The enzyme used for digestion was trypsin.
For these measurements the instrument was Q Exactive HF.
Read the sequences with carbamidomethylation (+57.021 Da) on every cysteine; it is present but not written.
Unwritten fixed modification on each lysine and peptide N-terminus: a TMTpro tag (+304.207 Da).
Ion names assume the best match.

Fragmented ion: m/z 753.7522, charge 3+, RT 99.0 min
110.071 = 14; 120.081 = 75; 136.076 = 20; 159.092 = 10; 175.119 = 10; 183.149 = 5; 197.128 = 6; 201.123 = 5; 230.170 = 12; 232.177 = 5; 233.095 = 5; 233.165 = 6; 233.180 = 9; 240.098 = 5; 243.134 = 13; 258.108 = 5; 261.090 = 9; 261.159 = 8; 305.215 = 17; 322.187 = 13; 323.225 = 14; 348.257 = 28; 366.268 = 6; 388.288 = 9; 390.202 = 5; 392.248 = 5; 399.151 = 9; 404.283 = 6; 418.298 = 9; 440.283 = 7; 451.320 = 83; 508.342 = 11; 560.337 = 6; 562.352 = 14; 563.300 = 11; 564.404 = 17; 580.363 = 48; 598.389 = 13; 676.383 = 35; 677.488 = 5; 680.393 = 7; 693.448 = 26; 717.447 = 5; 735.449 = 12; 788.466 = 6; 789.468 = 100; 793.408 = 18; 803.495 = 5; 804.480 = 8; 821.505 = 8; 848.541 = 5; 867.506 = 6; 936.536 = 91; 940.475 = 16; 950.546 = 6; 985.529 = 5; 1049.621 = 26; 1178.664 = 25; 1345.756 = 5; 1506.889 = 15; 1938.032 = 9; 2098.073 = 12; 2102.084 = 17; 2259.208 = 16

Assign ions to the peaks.
120.081,imm. F
233.095,internal-EM-CO
233.165,internal-LF-CO
240.098,internal-EQ-H2O
243.134,internal-EL
258.108,internal-EQ
261.090,internal-EM
261.159,internal-LF
305.215,cleaved tag
390.202,internal-FLE
451.320,y(1)
562.352,y(2)-H2O
563.300,b(2)
580.363,y(2)
676.383,b(3)
693.448,y(3)
789.468,b(4)
803.495,y(4)-H2O
804.480,y(4)-NH3
821.505,y(4)
936.536,b(5)
950.546,y(5)
1049.621,b(6)
1178.664,b(7)

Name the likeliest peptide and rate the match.
EELLFLEMEQLEK
P(correct): 0.99

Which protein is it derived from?
Protein phosphatase 4, regulatory subunit 4 (Ppp4r4, A0A8I6ADF5), residues 704 to 716.

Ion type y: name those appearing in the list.
y1, y2, y3, y4 and y5.

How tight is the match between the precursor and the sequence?
Since the calculated m/z is 753.7528, the error works out to -0.8 ppm.

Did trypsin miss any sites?
No, none.